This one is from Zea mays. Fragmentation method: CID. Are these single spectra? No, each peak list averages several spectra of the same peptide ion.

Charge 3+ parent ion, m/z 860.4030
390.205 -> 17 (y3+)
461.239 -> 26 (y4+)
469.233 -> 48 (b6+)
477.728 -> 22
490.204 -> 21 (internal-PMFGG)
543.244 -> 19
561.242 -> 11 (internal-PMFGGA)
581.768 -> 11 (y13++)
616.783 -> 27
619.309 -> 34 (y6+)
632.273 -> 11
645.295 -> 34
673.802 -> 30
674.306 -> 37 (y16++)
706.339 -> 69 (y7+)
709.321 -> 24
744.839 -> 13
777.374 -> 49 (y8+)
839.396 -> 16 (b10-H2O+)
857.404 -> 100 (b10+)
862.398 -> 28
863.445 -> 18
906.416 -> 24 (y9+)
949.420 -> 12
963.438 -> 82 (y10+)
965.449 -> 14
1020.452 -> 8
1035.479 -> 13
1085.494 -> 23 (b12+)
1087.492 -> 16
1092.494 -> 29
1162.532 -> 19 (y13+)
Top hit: TPGGGVPSGFPMFGGAAGAGEASSAASQR
ID confidence: highly likely
PTMs: none; Explained intensity: 65%; Cleavages seen: 12 of 28